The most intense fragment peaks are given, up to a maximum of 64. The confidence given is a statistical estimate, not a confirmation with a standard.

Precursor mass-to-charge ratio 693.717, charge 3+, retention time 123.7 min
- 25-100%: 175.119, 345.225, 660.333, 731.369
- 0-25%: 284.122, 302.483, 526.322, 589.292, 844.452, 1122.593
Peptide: PLLTTPADLAELIAAEDAVR
P(correct): 90%
Modified residues: none | Theoretical neutral mass: 2078.1259 Da | Bonds covered: 8 of 19 | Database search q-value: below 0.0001 | Neutral mass: 2078.129 Da
Marked peaks:
mz,ion
175.119,y1
345.225,y3
589.292,y5
660.333,y6
731.369,y7
844.452,y8
526.322,b5
1122.593,b11
284.122,PAD internal

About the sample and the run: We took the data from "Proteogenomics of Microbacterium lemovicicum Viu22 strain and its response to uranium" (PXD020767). This one is from Microbacterium sp. LEw-1055. Sample details: strain: Viu22. For digestion, trypsin was used. The measurements were made on Q Exactive HF.